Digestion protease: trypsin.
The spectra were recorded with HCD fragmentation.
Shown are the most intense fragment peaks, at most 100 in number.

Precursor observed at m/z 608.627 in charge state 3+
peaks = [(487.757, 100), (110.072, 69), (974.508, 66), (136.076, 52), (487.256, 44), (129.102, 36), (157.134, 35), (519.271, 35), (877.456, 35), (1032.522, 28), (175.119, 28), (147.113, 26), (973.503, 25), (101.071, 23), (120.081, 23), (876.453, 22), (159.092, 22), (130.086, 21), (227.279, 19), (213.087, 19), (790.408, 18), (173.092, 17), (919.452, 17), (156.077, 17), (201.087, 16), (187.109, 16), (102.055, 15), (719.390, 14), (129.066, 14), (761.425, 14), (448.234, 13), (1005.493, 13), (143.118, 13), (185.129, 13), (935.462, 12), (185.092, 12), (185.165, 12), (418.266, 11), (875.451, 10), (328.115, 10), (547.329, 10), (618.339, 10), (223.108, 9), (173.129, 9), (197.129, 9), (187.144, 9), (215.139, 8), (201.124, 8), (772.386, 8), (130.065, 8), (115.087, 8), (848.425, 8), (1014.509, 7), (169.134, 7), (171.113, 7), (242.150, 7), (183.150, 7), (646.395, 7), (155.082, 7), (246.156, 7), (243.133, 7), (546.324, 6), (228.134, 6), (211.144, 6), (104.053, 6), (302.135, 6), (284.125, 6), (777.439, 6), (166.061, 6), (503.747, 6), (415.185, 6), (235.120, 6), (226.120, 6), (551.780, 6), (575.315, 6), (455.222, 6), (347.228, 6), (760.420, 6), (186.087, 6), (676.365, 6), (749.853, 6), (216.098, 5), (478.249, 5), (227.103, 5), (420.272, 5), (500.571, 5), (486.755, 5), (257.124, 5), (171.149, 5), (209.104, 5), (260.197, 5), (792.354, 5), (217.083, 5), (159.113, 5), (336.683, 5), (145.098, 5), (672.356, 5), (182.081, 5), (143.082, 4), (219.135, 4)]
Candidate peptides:
1) AETAAGQYPSETVAAMAR [99%]
Elemental formula: C76H122N22O28S
Explained intensity: 22%
Residues whose order the peaks leave open: A1-E2, A4-Y8, A15-M16
Peak assignments: y1 175.119 | y2 246.156 | y4 448.234 | y5 519.271 | y6 618.339 | y7 719.390 | y8 848.425 | y9 935.462 | y10 1032.522 | b2 201.087 | b3 302.135 | b8 792.354 | y10-H2O 1014.509 | b3-H2O 284.125 | a2 173.092 | immonium Q 101.071 | immonium E 102.055 | immonium M 104.053 | immonium Y 136.076